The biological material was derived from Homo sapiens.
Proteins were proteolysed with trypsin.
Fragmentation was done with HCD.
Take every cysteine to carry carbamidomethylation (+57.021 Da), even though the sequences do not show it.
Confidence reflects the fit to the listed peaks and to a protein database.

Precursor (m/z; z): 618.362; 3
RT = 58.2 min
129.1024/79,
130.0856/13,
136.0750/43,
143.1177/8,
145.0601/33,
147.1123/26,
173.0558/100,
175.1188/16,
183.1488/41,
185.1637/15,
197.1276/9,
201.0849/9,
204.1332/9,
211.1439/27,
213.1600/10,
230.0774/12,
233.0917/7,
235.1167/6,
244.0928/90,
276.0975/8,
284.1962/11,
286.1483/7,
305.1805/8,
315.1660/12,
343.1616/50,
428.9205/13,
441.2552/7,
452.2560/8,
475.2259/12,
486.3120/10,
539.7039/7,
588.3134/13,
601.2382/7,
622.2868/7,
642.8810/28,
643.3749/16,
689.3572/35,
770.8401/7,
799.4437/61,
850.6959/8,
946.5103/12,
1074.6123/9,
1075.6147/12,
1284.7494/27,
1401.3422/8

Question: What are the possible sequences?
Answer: (carb)-EAVILPIKFPHLFTGK
Match confidence: 99%
Alternatives: n/a

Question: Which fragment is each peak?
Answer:
129.1024: y1-H2O
130.0856: y1-NH3
145.0601: a1
147.1123: y1
173.0558: b1
183.1488: int(LP-CO)
185.1637: int(VI-CO)
204.1332: y2
211.1439: int(LP)
213.1600: int(VI)
235.1167: int(PH)
244.0928: b2
284.1962: int(AVI)
305.1805: y3
315.1660: a3
343.1616: b3
452.2560: y4
642.8810: y11²⁺
799.4437: y7
946.5103: y8
1074.6123: y9
1075.6147: y9 isotope
1284.7494: y11

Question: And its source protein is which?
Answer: Vacuolar protein sorting-associated protein 4A (VPS4A, Q9UN37), residues 141 to 156 (other genes whose proteins hold it: 1).

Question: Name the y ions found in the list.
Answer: y1, y2, y3, y4, y7, y8, y9 and y11.

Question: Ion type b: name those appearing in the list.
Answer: b1, b2 and b3.

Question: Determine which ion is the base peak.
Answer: Peak at m/z 173.0558, assigned b1: the first residue (E), charge 1+.